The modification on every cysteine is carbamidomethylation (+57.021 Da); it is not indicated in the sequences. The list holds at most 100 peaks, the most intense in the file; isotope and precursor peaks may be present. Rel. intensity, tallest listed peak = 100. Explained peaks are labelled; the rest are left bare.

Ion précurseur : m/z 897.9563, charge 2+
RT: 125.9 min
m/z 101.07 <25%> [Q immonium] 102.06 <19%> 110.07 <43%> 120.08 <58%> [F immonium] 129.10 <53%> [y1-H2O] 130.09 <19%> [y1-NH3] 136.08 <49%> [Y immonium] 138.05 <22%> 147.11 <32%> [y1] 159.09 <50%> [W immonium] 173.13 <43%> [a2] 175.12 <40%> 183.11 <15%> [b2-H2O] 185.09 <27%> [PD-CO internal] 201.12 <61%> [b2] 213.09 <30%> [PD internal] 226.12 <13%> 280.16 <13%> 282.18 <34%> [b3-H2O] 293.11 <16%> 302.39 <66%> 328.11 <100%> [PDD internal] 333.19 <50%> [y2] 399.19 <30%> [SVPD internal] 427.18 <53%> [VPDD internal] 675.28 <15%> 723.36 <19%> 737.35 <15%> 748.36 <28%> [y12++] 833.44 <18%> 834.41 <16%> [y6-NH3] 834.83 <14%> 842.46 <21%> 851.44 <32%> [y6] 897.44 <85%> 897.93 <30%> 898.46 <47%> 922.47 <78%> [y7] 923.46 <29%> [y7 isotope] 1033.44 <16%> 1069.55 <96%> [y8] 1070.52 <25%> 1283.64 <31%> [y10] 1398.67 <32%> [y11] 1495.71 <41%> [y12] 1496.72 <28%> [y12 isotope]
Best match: LSVPDDVFAQNYIWK
How sure: 99%
Close rivals: none
PTMs: none
Calculated monoisotopic mass: 1793.8988 Da
Cleavages seen: 9 of 14
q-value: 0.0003
Measured neutral mass: 1793.898 Da
Residues whose order the peaks leave open: L1-S2, D6-V7, Q10-I13

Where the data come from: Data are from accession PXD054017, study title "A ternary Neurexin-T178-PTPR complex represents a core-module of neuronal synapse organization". Species in the dataset: Mus musculus and Rattus norvegicus. The sample: material: brain membrane fraction; treatment: none (input membranes); method: Q Exactive HF-X, HCD top25. The protein sample was treated with trypsin for digestion. Note that fragmentation was by HCD.